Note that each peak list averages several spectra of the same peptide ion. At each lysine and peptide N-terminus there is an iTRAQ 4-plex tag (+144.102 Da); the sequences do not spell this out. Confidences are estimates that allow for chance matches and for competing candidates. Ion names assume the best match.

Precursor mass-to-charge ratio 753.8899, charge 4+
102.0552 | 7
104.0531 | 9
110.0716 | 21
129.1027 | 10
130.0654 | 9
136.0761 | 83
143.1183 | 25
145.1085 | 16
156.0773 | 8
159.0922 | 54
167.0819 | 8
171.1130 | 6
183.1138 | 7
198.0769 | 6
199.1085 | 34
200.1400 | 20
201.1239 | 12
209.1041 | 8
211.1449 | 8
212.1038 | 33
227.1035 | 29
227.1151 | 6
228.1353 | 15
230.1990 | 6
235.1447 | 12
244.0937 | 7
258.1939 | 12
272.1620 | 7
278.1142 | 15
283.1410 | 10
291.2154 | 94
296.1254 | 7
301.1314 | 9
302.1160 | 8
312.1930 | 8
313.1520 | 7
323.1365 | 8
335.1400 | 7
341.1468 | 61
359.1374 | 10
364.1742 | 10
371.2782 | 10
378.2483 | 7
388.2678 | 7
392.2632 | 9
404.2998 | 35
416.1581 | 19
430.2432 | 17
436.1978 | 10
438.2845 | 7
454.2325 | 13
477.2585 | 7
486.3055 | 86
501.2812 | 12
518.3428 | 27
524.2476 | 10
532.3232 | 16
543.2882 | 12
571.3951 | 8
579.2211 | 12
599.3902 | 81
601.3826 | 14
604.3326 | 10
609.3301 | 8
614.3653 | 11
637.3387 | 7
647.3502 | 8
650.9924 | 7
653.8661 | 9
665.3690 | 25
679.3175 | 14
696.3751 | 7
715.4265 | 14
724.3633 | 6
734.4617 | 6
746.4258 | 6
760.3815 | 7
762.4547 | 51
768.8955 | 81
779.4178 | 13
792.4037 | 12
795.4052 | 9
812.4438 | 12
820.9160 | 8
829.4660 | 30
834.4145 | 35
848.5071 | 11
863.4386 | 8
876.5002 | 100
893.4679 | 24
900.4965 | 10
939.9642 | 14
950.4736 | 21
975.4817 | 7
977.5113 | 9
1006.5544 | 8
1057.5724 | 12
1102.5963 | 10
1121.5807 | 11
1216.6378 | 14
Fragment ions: 291.2154 = y1 | 404.2998 = y2 | 518.3428 = y3 | 779.4178 = y5 | 893.4679 = y6 | 1006.5544 = y7 | 1121.5807 = y8 | 258.1939 = b1 | 371.2782 = b2 | 486.3055 = b3 | 599.3902 = b4 | 762.4547 = b5 | 876.5002 = b6 | 1102.5963 = b8 | 1216.6378 = b9 | 601.3826 = y4-CH4SO | 715.4265 = y5-CH4SO | 829.4660 = y6-CH4SO | 1057.5724 = y8-CH4SO | 230.1990 = a1 | 571.3951 = a4 | 734.4617 = a5 | 848.5071 = a6 | 199.1085 = internal-PE-CO | 200.1400 = internal-NI-CO | 212.1038 = internal-NP | 227.1035 = internal-PE | 228.1353 = internal-NI | 244.0937 = internal-EN | 278.1142 = internal-YN | 301.1314 = internal-GGW | 302.1160 = internal-WD | 323.1365 = internal-NPE-H2O | 341.1468 = internal-NPE | 359.1374 = internal-GWD | 416.1581 = internal-GGWD | 454.2325 = internal-PENI | 102.0552 = E immonium | 104.0531 = M immonium | 136.0761 = Y immonium | 159.0922 = W immonium | 145.1085 = intact tag
Candidate: LIDIYNPENIVYGGWDINNM[Oxidation]NLK (99%)
Molecular formula: C131[13C]6H210N32[15N]2O40S; Calculated monoisotopic mass: 3011.5306 Da; Intensity explained: 62%; Bonds covered: 15 of 22; Organism: Plasmodium falciparum; Order not fixed by the main ion series: P7-E8, I10-W15, N19-M20

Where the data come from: Sample: Plasmodium falciparum. Fragmentation mode: HCD.